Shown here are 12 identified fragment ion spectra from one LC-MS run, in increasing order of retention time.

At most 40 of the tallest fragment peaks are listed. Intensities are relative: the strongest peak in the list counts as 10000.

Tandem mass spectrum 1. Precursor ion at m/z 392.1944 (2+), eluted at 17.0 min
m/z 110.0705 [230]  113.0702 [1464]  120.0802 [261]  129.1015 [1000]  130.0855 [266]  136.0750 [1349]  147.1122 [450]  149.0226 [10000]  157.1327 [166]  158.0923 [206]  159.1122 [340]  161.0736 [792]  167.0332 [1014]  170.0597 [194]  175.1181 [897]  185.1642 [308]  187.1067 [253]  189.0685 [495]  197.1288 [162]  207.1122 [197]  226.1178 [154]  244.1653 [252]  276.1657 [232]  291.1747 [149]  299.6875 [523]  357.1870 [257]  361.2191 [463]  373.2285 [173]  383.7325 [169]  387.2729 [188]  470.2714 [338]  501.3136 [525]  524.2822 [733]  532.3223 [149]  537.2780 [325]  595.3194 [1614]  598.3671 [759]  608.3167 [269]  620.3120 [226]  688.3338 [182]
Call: GMAYSVR
Confidence: 95%
Chemical formula: C33H54N10O10S
Source protein: RNA 3'-terminal phosphate cyclase-like protein (RCL1, Q9Y2P8)
Position in protein: 193-199
Species: Homo sapiens
Peak assignments: 595.3194 = y5+; 136.0750 = immonium Y; 175.1181 = y1+; 161.0736 = a2+; 524.2822 = y4+; 189.0685 = b2+; 361.2191 = y3+; 158.0923 = y1-NH3+

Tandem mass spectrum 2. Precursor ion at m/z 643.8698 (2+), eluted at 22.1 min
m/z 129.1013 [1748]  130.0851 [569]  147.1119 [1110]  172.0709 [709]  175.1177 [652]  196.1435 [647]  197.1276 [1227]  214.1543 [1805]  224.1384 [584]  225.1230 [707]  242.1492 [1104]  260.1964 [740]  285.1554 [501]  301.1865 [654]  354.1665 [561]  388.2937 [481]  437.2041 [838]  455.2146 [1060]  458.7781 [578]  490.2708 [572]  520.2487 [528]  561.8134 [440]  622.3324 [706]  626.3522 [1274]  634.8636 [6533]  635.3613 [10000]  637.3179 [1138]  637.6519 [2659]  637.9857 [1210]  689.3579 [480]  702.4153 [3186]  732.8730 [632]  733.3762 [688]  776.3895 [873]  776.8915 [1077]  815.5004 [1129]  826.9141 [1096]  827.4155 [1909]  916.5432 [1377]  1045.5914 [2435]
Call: QLETLGQEKLK
Confidence: 99%
Chemical formula: C56H99N15O19
Source protein: Keratin, type II cytoskeletal 8 (KRT8, P05787)
Position in protein: 150-160
Species: Homo sapiens
Peak assignments: 635.3613 = p-NH3++; 634.8636 = p-H2O++; 702.4153 = y6+; 1045.5914 = y9+; 214.1543 = a2+; 129.1013 = y1-H2O+; 916.5432 = y8+; 815.5004 = y7+; 147.1119 = y1+; 242.1492 = b2+; 455.2146 = b4-NH3+; 260.1964 = y2+; 225.1230 = b2-NH3+; 224.1384 = b2-H2O+; 458.7781 = y8++; 130.0851 = y1-NH3+; 354.1665 = b3-NH3+; 388.2937 = y3+; 561.8134 = b10-H2O++

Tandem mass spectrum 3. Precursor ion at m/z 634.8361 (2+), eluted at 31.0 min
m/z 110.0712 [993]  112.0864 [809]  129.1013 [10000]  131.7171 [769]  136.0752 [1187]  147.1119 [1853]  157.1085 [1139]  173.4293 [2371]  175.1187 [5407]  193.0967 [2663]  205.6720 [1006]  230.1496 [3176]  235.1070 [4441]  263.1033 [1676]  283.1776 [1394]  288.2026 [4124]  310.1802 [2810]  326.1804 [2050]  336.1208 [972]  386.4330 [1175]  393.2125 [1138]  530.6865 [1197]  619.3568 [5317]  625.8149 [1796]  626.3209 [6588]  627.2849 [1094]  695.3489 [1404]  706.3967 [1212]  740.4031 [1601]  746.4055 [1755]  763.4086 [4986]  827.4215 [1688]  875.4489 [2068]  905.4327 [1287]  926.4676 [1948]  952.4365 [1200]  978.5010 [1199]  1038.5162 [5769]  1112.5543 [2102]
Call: RWWAASPAPAR
Confidence: 90%
Chemical formula: C59H85N19O13
Source protein: LEM domain-containing protein 2 (LEMD2, Q8NC56)
Position in protein: 161-171
Species: Homo sapiens
Peak assignments: 626.3209 = p-NH3++; 175.1187 = y1+; 1112.5543 = y10+; 326.1804 = y3-NH3+; 926.4676 = b8+; 740.4031 = y8+; 157.1085 = y1-H2O+; 112.0864 = immonium R-NH3

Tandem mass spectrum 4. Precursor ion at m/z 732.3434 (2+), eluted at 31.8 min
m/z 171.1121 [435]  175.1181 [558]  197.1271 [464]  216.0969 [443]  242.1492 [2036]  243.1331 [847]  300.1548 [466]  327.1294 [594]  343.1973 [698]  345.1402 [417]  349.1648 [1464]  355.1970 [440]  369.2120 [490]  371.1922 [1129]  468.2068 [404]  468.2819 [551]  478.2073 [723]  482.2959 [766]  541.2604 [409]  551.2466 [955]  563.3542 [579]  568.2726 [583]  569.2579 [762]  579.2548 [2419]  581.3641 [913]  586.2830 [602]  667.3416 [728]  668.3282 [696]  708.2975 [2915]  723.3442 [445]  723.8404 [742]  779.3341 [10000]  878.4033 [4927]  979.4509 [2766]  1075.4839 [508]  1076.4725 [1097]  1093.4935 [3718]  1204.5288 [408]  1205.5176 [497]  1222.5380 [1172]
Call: AGLENTVAETEC[+71.0371]R
Confidence: 90%
Source protein: Keratin, type I cytoskeletal 13 (KRT13, P13646)
Position in protein: 343-355
Species: Homo sapiens
Peak assignments: 779.3341 = y6+; 878.4033 = y7+; 1093.4935 = y9+; 708.2975 = y5+; 979.4509 = y8+; 579.2548 = y4+; 242.1492 = b3+; 349.1648 = y2+; 1222.5380 = y10+; 371.1922 = b4+; 1076.4725 = y9-NH3+; 243.1331 = int(LE); 569.2579 = b6-NH3+; 723.8404 = p-H2O++ isotope; 667.3416 = b7-H2O+; 478.2073 = y3+; 343.1973 = a4+; 668.3282 = b7-NH3+; 586.2830 = b6+; 327.1294 = int(ENT-H2O); 568.2726 = b6-H2O+; 175.1181 = y1+; 1075.4839 = y9-H2O+; 1205.5176 = y10-NH3+; 300.1548 = int(GLE); 723.3442 = p-H2O++; 216.0969 = int(NT); 171.1121 = int(GL); 345.1402 = int(ENT); 1204.5288 = y10-H2O+; 468.2068 = b5-NH3+

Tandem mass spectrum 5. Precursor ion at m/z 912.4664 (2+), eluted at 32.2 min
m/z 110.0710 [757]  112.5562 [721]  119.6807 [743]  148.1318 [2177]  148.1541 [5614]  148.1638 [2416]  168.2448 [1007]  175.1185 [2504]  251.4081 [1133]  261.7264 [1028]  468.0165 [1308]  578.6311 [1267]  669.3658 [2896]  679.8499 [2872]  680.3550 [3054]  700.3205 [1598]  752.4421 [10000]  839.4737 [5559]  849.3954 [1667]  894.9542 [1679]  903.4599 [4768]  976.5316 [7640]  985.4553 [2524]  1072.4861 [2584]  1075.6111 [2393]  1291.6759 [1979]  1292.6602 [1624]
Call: GSISSTSEVHSPPNVGLR
Confidence: 90%
Chemical formula: C76H126N24O28
Source protein: PH-interacting protein (PHIP, Q8WWQ0)
Position in protein: 673-690
Species: Homo sapiens
Peak assignments: 752.4421 = y7+; 976.5316 = y9+; 839.4737 = y8+; 903.4599 = p-H2O++; 1072.4861 = b11+; 985.4553 = b10+; 175.1185 = y1+; 1075.6111 = y10+; 1291.6759 = y12+; 110.0710 = immonium H

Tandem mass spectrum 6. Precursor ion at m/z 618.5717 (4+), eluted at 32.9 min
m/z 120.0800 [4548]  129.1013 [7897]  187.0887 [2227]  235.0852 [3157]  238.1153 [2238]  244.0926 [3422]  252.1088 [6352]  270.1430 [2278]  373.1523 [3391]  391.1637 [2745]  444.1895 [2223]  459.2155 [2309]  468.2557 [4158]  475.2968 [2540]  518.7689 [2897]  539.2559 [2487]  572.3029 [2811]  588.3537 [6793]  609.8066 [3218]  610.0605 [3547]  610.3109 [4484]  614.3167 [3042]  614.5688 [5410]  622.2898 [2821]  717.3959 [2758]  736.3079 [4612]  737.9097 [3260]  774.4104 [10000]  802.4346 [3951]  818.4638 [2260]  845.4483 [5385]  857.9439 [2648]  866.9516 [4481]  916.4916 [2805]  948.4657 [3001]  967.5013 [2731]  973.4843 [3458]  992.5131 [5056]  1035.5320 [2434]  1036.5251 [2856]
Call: NHSTVTVEEAKAEKETELSLQK
Confidence: 90%
Chemical formula: C104H175N29O40
Source protein: Tripartite motif-containing protein 29 (TRIM29, Q14134)
Position in protein: 254-275
Species: Homo sapiens
Peak assignments: 129.1013 = y1-H2O+; 252.1088 = b2+; 614.5688 = p-NH3++++ isotope; 866.9516 = y15++; 802.4346 = y14++; 737.9097 = y13++; 235.0852 = b2-NH3+; 614.3167 = p-NH3++++; 622.2898 = b6-H2O+; 916.4916 = y16++; 857.9439 = y15-H2O++; 475.2968 = y4+; 539.2559 = b5+; 818.4638 = y7+
Likely interfering peptide: ENFAGEATLQR/2 at m/z 618.30, with 244.0926 = b2+; 391.1637 = b3+; 774.4104 = y7+; 845.4483 = y8+; 992.5131 = y9+

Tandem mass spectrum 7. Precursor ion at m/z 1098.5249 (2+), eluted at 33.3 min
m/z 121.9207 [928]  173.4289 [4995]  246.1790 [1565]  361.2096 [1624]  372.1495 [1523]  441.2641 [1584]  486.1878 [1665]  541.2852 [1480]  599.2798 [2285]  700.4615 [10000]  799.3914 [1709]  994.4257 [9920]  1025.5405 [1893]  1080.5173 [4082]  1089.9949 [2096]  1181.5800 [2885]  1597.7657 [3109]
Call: DQQNLPYGVTPASPSGHSQGR
Confidence: 90%
Chemical formula: C92H142N30O33
Source protein: Serine/threonine-protein kinase MARK2 (MARK2, Q7KZI7)
Position in protein: 607-627
Species: Homo sapiens
Peak assignments: 1080.5173 = y11+; 1597.7657 = y16+; 1181.5800 = y12+; 599.2798 = b5+; 1089.9949 = p-NH3++; 799.3914 = y16++; 486.1878 = b4+; 372.1495 = b3+

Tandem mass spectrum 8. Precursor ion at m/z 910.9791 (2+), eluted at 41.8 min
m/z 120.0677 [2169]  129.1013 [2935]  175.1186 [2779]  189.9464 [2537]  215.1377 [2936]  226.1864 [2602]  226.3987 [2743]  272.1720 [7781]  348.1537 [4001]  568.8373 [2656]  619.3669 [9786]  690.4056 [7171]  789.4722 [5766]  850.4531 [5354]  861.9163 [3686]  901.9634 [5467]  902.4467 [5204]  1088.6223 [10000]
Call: ELSSSTQGELVAPLHPR
Confidence: 90%
Chemical formula: C78H129N23O27
Source protein: Pleckstrin homology domain-containing family G member 3 (PLEKHG3, A1L390)
Position in protein: 890-906
Species: Homo sapiens
Peak assignments: 1088.6223 = y10+; 619.3669 = y5+; 272.1720 = y2+; 690.4056 = y6+; 789.4722 = y7+; 215.1377 = a2+; 175.1186 = y1+

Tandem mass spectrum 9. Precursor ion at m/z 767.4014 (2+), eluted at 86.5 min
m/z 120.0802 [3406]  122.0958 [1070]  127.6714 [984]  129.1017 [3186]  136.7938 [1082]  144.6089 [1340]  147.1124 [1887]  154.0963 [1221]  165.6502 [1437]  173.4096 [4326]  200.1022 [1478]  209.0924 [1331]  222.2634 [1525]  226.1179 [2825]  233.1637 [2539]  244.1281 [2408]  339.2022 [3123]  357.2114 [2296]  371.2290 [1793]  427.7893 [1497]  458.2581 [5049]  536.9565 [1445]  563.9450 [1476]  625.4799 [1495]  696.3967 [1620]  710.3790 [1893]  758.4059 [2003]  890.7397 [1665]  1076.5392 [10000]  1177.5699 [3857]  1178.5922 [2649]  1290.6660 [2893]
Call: DKLTPWEQFLEK
Confidence: 90%
Chemical formula: C72H108N16O21
Source protein: ESF1 homolog (ESF1, Q9H501)
Position in protein: 627-638
Species: Homo sapiens
Peak assignments: 1076.5392 = y8+; 458.2581 = b4+; 120.0802 = immonium F; 129.1017 = y1-H2O+; 339.2022 = b3-H2O+; 1290.6660 = y10+; 226.1179 = b2-H2O+; 244.1281 = b2+; 357.2114 = b3+; 147.1124 = y1+; 371.2290 = y3-H2O+

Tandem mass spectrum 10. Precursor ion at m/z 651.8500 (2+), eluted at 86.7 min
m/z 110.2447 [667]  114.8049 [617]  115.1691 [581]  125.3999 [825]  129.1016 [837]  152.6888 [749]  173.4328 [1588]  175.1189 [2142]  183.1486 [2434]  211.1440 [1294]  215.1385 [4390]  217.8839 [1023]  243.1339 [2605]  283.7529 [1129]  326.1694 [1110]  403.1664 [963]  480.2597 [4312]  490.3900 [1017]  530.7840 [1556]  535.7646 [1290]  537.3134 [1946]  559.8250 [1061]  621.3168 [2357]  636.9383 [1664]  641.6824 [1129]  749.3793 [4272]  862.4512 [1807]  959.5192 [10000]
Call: ELTPLQAMMLR
Confidence: 99%
Chemical formula: C56H99N15O16S2
Source protein: WW domain-binding protein 11 (WBP11, Q9Y2W2)
Position in protein: 326-336
Species: Homo sapiens
Peak assignments: 959.5192 = y8+; 215.1385 = a2+; 480.2597 = y8++; 749.3793 = y6+; 243.1339 = b2+; 183.1486 = int(PL-CO); 621.3168 = y5+; 175.1189 = y1+; 862.4512 = y7+; 530.7840 = y9++; 211.1440 = int(PL); 326.1694 = b3-H2O+

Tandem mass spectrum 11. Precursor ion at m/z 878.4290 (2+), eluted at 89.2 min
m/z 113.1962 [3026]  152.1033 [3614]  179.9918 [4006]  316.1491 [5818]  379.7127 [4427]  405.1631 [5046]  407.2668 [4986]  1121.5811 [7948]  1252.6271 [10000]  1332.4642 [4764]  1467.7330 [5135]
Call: TSTDVMDSQEALAFLK
Confidence: 90%
Chemical formula: C75H122N18O28S
Source protein: Schlafen family member 5 (SLFN5, Q08AF3)
Position in protein: 123-138
Species: Homo sapiens
Peak assignments: 1252.6271 = y11+; 1121.5811 = y10+; 316.1491 = int(TDV); 405.1631 = b4+; 407.2668 = y3+

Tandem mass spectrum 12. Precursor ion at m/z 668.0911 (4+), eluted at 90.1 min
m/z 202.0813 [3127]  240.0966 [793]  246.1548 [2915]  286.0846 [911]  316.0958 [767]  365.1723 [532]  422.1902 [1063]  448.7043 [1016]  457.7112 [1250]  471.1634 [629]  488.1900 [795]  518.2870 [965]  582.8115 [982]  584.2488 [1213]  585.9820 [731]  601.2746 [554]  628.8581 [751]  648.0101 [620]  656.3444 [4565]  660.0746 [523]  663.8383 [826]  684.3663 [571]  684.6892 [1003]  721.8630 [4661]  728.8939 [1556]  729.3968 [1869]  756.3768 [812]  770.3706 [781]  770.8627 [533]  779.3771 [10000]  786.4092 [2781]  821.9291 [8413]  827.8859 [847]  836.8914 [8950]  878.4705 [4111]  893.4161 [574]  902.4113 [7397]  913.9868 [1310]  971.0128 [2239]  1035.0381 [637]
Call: QC[+71.0371]ANLQNAIADAEQRGELALKDAR
Confidence: 90%
Source protein: Keratin, type II cytoskeletal 5 (KRT5, P13647)
Position in protein: 406-429
Species: Homo sapiens
Peak assignments: 821.9291 = y15++; 878.4705 = y16++; 246.1548 = y2+; 786.4092 = y14++; 971.0128 = y18++; 729.3968 = y13++ isotope; 728.8939 = y13++; 913.9868 = y17++; 584.2488 = b5-NH3+; 286.0846 = b2-NH3+; 663.8383 = p-NH3++++; 488.1900 = b4+; 628.8581 = y11++; 585.9820 = y16+++; 1035.0381 = y19++; 471.1634 = b4-NH3+; 684.3663 = y12-H2O++; 601.2746 = b5+

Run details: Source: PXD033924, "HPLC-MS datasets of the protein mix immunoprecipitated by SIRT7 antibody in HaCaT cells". Organism of origin: Homo sapiens. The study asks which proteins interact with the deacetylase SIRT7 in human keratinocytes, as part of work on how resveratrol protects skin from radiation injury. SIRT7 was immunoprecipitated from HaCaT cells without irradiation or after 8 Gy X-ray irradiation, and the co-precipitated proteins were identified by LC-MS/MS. Sample details: strain: HaCaT; material: keratinocyte cell lysate; medium: DMEM with 10% fetal bovine serum. Digest: trypsin. Fragmentation was carried out by HCD, with Orbitrap Fusion as the instrument.